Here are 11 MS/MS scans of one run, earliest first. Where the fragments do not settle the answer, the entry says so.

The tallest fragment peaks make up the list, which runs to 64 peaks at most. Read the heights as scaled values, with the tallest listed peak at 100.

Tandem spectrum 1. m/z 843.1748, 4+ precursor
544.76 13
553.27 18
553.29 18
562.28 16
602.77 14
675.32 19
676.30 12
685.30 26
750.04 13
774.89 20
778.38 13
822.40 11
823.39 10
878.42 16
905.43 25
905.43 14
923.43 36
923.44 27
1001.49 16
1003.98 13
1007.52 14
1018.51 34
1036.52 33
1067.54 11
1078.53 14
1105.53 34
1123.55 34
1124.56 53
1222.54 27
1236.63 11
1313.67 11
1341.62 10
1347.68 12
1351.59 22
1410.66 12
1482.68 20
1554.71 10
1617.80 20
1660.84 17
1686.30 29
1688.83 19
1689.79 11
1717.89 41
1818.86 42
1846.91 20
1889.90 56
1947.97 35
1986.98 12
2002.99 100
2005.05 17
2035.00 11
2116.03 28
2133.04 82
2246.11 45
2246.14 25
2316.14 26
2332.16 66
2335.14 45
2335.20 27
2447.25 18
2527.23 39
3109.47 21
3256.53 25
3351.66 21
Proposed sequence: FREAGNFTISLEGTEGLFSN[Deamidated]GQAIYLYDKK
Confidence: 55%
Next best: FREAGNFTISLEGTEGLFSNGQ[Deamidated]AIYLYDKK (prob. 20%)
Fragment assignments, taking the likeliest candidate: y11 (1313.67), y14 (1660.84), y15 (1717.89), y16 (1846.91), y17 (1947.97), y22 (2447.25), b6 (675.32), b7 (822.40), b8 (923.44), b9 (1036.52), b10 (1123.55), b10^2 (562.28), b11 (1236.63), y18-H2O (1986.98), y19-H2O (2116.03), y21-H2O (2316.14), b8-H2O (905.43), b9-H2O (1018.51), b10-H2O (1105.53), b10-H2O^2 (553.27), b12-H2O (1347.68)

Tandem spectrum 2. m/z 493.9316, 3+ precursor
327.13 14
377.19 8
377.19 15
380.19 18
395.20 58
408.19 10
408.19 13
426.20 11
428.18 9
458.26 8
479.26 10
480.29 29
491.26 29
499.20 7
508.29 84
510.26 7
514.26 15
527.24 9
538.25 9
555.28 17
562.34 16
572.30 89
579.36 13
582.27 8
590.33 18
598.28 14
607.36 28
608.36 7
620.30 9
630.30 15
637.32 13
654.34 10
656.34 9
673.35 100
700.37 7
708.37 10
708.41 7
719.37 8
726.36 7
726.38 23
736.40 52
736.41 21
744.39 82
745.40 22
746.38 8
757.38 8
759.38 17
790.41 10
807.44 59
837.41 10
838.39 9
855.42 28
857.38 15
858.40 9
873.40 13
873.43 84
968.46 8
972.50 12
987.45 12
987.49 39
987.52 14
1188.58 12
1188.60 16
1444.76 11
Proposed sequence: KEHLVEATNT[Dehydrated]EVK
Confidence: 50%
Next best: KEHLVEATNTE[Dehydrated]VK (prob. 35%)
Fragment assignments, taking the likeliest candidate: y4 (458.26), y5 (572.30), y6 (673.35), y7 (744.39), y8 (873.43), y9 (972.50), b3 (395.20), b4 (508.29), b5 (607.36), b6 (736.40), b7 (807.44), y5-NH3 (555.28), y7-H2O (726.38), y8-H2O (855.42), b3-H2O (377.19), b4-NH3 (491.26), b5-NH3 (590.33), b6-NH3 (719.37), b7-NH3 (790.41), a4 (480.29), a5 (579.36), a6 (708.41), internal NT[Dehydrated]E (327.13), internal EHL (380.19), internal NT[Dehydrated]EV (426.20), internal TNT[Dehydrated]E (428.18), internal EHLV (479.26)

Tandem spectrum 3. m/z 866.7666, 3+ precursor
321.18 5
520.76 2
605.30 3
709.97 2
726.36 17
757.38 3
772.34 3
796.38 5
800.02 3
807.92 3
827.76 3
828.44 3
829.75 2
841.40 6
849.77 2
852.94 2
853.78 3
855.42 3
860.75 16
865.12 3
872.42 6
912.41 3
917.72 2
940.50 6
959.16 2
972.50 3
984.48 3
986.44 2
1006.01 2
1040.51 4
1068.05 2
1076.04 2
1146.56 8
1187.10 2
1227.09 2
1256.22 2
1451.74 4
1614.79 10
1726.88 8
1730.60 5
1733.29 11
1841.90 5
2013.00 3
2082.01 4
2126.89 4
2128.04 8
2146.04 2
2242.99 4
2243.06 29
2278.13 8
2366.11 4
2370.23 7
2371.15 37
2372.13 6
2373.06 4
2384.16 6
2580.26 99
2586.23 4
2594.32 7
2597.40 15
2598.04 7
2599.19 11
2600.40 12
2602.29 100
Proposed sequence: NLKN[Deamidated]DAVDIYPSQVKDMMTISSK
Confidence: 55%
Next best: N[Deamidated]LKNDAVDIYPSQVKDMMTISSK (prob. 10%); NLKNDAVDIYPSQVKDMMTISSK selected as M+1 (prob. 10%)
Fragment assignments, taking the likeliest candidate: y3 (321.18), y8 (912.41), y9 (1040.51), y9^2 (520.76), y13 (1451.74), y13^2 (726.36), y14 (1614.79), y18 (2013.00), y19 (2128.04), y20 (2243.06), y21 (2371.15), b9 (984.48), b20 (2278.13), y15-H2O^2 (855.42), parent-H2O^3 (860.75)

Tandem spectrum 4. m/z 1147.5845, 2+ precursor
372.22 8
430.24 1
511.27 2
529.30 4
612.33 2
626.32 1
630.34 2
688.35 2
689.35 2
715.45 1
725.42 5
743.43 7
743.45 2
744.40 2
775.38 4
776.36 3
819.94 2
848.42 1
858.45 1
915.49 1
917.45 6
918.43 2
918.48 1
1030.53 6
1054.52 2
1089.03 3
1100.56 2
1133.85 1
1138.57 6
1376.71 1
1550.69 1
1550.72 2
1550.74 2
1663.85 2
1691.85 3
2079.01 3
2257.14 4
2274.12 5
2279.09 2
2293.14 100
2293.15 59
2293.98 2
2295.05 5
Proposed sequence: ITSQVTLN[Deamidated]GNAYIAASGC[Carbamidomethyl]VPQK selected as M+1
Confidence: 90%
Fragment assignments: y3 (372.22), y6 (688.35), y7 (775.38), y9 (917.45), y10 (1030.53), y15 (1550.72), y20 (2079.01), b4 (430.24), b5 (529.30), b6 (630.34), b7 (743.43), b8 (858.45), b9 (915.49), b11 (1100.56), b13 (1376.71), b6-H2O (612.33), b7-H2O (725.42), parent-NH3^2 (1138.57), parent (2293.15), y6 13C (689.35)

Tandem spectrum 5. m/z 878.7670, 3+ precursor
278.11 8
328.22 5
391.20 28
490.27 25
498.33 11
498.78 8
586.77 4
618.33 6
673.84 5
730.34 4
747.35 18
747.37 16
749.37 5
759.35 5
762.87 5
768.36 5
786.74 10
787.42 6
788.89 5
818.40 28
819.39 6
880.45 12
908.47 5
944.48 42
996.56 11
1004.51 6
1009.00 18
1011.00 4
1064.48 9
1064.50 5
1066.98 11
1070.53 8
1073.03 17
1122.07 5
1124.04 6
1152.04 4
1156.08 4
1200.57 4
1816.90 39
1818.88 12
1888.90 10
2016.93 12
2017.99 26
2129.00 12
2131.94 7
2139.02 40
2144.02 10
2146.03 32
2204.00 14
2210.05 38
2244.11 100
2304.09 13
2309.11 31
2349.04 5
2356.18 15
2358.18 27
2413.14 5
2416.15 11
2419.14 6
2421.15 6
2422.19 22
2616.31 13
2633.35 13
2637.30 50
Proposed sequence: NYIVQEAPIMEPELQ[Deamidated]AKFPEMR
Confidence: 80%
Fragment assignments: y11^2 (673.84), y15 (1816.90), y16^2 (944.48), y17^2 (1009.00), y18^2 (1073.03), y19 (2244.11), b2 (278.11), b3 (391.20), b4 (490.27), b5 (618.33), b6 (747.37), b7 (818.40), y18-NH3^2 (1064.50), b6-NH3 (730.34), b20-H2O^2 (1156.08)

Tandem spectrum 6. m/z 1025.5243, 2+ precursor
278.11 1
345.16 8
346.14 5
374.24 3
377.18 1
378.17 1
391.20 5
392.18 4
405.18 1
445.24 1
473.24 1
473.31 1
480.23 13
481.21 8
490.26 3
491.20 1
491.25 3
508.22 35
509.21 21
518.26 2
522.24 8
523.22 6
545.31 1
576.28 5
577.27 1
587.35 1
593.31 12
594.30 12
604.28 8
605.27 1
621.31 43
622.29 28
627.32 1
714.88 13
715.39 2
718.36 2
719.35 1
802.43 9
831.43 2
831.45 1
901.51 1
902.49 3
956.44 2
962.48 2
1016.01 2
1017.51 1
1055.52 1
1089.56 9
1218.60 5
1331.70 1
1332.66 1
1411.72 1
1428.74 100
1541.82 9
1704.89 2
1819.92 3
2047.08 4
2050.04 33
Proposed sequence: MVNYIPIEGMVSQNVLNK selected as M+1
Confidence: 50%
Next best: MVN[Deamidated]YIPIEGMVSQNVLNK (prob. 40%)
Fragment assignments, taking the likeliest candidate: y3 (374.24), y4 (473.31), y5 (587.35), y7 (802.43), y8 (901.51), y10 (1089.56), y11 (1218.60), y12 (1331.70), y13 (1428.74), y13^2 (714.88), y14 (1541.82), y15 (1704.89), b3 (345.16), b4 (508.22), b5 (621.31), b6 (718.36), b7 (831.45), b9 (1017.51), y13-NH3 (1411.72), b4-NH3 (491.20), b5-NH3 (604.28), a4 (480.23), a5 (593.31), parent-H2O^2 (1016.01), internal NY (278.11), internal VNY (377.18), internal NYI (391.20), internal VNYI (490.26), internal PIEGMV (627.32)

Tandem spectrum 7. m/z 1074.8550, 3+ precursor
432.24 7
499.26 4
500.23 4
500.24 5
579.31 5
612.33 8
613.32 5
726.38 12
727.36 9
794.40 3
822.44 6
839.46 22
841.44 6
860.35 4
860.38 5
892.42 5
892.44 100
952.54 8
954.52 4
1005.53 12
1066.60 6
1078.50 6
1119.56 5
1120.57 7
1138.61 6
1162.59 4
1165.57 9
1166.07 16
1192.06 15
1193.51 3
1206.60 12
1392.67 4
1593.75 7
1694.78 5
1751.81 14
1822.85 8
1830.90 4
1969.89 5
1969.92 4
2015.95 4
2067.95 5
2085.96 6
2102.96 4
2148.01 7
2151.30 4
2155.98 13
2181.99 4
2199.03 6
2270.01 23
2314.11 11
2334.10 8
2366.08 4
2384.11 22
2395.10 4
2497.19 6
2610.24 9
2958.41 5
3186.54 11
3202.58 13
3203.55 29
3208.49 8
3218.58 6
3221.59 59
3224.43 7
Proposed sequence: IEQQINILNADFAGTNSDASNIPSEFDAVK selected as M+1
Confidence: 85%
Fragment assignments: y4 (432.24), y5 (579.31), y8 (892.44), y9 (1005.53), y10 (1119.56), y11 (1206.60), y13 (1392.67), y15 (1593.75), y16 (1694.78), y17 (1751.81), y18 (1822.85), y19 (1969.92), y21 (2155.98), y21^2 (1078.50), y22 (2270.01), y23^2 (1192.06), y25 (2610.24), b4 (499.26), b5 (612.33), b6 (726.38), b7 (839.46), b8 (952.54), b9 (1066.60), b19 (2015.95), b20 (2102.96), y20-NH3 (2067.95), y23-NH3 (2366.08), b7-NH3 (822.44), b20-NH3 (2085.96), b21-H2O (2199.03), b24-NH3 (2497.19), b28-H2O (2958.41)

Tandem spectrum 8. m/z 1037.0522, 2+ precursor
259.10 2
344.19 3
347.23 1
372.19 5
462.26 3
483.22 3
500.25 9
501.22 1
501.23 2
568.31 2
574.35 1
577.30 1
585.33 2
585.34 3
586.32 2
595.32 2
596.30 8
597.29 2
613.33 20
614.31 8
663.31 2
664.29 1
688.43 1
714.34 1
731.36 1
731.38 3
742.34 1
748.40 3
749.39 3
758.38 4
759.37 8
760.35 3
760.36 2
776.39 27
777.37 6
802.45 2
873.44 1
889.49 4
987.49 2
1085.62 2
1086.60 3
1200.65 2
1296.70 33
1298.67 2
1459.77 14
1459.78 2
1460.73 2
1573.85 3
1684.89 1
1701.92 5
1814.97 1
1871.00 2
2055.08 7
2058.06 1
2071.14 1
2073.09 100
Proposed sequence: NSGIQIYPNPVSDILN[Deamidated]VTK
Confidence: 55%
Next best: NSGIQIYPNPVSDILNVTK selected as M+1 (prob. 35%)
Fragment assignments, taking the likeliest candidate: y3 (347.23), y4 (462.26), y6 (688.43), y10 (1086.60), y11 (1200.65), y14 (1573.85), y15 (1701.92), y16 (1814.97), b3 (259.10), b4 (372.19), b5 (500.25), b6 (613.33), b7 (776.39), b8 (873.44), b9 (987.49), y15-NH3 (1684.89), b5-NH3 (483.22), b6-H2O (595.32), b6-NH3 (596.30), b7-H2O (758.38), b7-NH3 (759.37), a4 (344.19), a7 (748.40), parent (2073.09)

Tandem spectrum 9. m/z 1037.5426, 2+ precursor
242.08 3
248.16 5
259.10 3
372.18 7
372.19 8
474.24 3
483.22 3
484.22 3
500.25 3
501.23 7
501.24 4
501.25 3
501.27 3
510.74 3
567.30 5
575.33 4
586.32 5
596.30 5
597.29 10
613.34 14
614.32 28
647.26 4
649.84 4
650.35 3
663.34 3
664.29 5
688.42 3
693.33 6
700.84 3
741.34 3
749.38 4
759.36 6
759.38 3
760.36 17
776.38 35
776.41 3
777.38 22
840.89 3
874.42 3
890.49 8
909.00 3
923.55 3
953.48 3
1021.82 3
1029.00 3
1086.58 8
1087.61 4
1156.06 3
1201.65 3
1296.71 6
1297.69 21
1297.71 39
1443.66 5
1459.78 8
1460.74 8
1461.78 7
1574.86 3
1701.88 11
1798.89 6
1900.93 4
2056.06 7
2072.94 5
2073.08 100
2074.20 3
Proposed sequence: NSGIQ[Deamidated]IYPNPVSDILN[Deamidated]VTK
Confidence: 95%
Fragment assignments: y2 (248.16), y5 (575.33), y6 (688.42), y8 (890.49), y10 (1086.58), y12 (1297.71), y13 (1460.74), b3 (259.10), b4 (372.19), b5 (501.23), b6 (614.32), b7 (777.38), b8 (874.42), b3-NH3 (242.08), b5-H2O (483.22), b6-H2O (596.30), b6-NH3 (597.29), b7-H2O (759.36), b7-NH3 (760.36), a6 (586.32), a7 (749.38)

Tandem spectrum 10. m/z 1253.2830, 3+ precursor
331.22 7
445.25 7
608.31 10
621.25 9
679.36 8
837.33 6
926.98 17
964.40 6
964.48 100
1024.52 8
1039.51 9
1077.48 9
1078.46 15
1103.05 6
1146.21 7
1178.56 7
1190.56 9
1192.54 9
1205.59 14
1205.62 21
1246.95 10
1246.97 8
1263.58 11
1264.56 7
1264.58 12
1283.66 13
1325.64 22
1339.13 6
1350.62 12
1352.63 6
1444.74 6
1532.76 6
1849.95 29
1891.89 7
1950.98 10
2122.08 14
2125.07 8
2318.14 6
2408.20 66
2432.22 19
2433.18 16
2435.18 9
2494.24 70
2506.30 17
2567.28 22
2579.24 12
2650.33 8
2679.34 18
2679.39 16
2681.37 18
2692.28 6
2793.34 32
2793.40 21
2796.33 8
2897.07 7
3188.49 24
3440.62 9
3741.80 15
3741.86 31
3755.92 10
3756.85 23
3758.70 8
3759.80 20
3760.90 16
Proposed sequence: N[Deamidated]GTFEASEQILASPTSTATPVTNLFDVPSTAYNGVR selected as M+1
Confidence: 55%
Next best: N[Deamidated]GTFEASEQ[Deamidated]ILASPTSTATPVTNLFDVPSTAYNGVR (prob. 30%)
Fragment assignments, taking the likeliest candidate: y3 (331.22), y4 (445.25), y5 (608.31), y6 (679.36), y9 (964.48), y11 (1178.56), y12 (1325.64), y17 (1849.95), y18 (1950.98), y23 (2408.20), y25^2 (1283.66), y26 (2679.34), b6 (621.25), b8 (837.33), b10 (1078.46), b24 (2432.22), b25 (2579.24), b27 (2793.34), parent-H2O^3 (1246.95)

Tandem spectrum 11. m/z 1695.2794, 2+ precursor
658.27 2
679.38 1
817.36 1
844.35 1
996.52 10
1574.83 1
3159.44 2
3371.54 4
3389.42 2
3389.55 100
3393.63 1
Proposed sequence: ETQNANWTNFYSN[Deamidated]IQGFNYVPGYEYVLR selected as M+1
Confidence: 10%
Next best: ETQNANWTN[Deamidated]FYSNIQ[Deamidated]GFNYVPGYEYVLR (prob. 10%); ETQNANWTNFYSN[Deamidated]IQ[Deamidated]GFNYVPGYEYVLR (prob. 10%); ETQNANWTN[Deamidated]FYSN[Deamidated]IQGFNYVPGYEYVLR (prob. 5%)
Fragment assignments, taking the likeliest candidate: y5 (679.38), y8 (996.52), b6 (658.27), b7 (844.35)

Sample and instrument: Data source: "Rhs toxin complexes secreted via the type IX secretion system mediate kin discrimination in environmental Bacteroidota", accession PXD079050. Organism: Chryseobacterium nematophagum. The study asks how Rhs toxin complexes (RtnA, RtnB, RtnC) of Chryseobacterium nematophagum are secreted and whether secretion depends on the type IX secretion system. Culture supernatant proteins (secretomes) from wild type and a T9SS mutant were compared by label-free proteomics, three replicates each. Experimental condition: material: culture supernatant (secreted proteins); genotype: wild type; time: overnight culture; extract: TCA precipitation. The proteins were cleaved with trypsin. The measurements were made on timsTOF HT.